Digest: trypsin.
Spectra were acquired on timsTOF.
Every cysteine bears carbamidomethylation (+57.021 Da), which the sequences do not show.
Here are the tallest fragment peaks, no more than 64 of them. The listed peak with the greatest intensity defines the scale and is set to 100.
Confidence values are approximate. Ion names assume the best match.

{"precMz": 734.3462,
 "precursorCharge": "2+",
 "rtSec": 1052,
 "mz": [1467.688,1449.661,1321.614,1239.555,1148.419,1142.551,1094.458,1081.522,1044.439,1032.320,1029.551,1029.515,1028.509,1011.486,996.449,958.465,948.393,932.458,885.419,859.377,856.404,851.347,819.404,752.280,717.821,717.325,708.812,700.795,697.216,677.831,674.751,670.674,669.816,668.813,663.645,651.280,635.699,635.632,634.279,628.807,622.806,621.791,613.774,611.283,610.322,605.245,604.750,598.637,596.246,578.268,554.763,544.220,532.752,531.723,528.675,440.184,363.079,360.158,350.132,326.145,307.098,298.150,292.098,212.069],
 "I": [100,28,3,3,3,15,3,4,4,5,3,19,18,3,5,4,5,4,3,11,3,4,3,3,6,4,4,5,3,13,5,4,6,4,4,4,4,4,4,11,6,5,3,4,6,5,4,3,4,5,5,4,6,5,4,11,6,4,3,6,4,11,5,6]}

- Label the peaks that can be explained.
  1028.509 y9+, 1142.551 y10+, 628.807 y11++, 326.145 b3+, 440.184 b4+, 651.280 b6+, 859.377 b8+, 604.750 b11++, 1011.486 y9-NH3+, 1239.555 y11-NH3+, 668.813 y12-NH3++, 596.246 b11-NH3++, 298.150 a3+, 1467.688 parent+, 350.132 int. SDF, 1029.515 y9+ isotope

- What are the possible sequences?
  1) NPNNPNAHSDFLK: near certain

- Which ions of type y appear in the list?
  y9, y10 and y11.